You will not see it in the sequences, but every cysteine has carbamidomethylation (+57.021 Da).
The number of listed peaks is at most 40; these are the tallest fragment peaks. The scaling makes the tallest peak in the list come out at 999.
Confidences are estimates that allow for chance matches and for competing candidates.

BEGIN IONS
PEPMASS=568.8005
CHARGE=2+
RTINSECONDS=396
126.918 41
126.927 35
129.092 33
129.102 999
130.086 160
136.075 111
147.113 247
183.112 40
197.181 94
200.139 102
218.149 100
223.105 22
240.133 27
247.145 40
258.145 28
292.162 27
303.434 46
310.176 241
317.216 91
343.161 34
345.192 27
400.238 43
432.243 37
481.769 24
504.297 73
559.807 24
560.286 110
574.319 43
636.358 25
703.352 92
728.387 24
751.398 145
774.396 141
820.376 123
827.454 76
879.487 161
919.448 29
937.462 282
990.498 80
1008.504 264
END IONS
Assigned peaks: 129.102 -> y1-H2O | 937.462 -> y9 | 1008.504 -> y10 | 147.113 -> y1 | 130.086 -> y1-NH3 | 774.396 -> y8 | 820.376 -> b8 | 136.075 -> Y immonium | 560.286 -> p-NH3++ | 200.139 -> b2 | 218.149 -> y2 | 703.352 -> y7 | 317.216 -> y3 | 990.498 -> b10 | 574.319 -> y6 | 183.112 -> b2-NH3 | 432.243 -> y4 | 343.161 -> internal AEAA | 919.448 -> b9 | 345.192 -> b3-H2O
Likeliest peptide: KAYAEAADVAK - very strong
Calculated monoisotopic mass: 1135.5873 Da; Mass error: -0.8 ppm; Bonds covered: 9 of 10; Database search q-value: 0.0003

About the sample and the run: Proteins were cut into peptides with trypsin. Fragmentation | HCD.